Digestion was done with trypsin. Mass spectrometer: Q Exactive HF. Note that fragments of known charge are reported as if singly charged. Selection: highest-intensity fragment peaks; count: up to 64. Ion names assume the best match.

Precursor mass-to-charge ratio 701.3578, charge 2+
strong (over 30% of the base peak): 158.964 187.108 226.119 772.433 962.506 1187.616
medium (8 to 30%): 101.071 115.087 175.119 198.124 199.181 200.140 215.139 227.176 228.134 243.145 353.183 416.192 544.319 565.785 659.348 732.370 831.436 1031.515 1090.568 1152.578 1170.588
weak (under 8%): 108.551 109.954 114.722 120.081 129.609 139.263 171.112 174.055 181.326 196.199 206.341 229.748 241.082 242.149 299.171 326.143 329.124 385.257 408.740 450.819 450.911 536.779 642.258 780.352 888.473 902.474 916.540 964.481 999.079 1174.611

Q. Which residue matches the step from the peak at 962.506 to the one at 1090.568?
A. Measured gap 128.062 versus residue mass 128.059: a match to glutamine (Q).

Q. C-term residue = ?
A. R (arginine).

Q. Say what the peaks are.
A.
* 101.071 = imm(Q)
* 175.119 = y1
* 187.108 = a2
* 198.124 = internal PQ-CO
* 226.119 = internal PQ
* 242.149 = internal QI
* 416.192 = internal PQW(kyn)
* 536.779 = y8-H2O(2+)
* 544.319 = y4
* 659.348 = y5
* 772.433 = y6
* 962.506 = y7
* 1090.568 = y8
* 1170.588 = y9-NH3
* 1187.616 = y9

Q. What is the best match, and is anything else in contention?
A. {"DVPQW(kyn)LDQQIR": 0.90}

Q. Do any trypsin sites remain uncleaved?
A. The peptide contains none.

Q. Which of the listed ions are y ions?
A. y1, y4, y5, y6, y7, y8 and y9.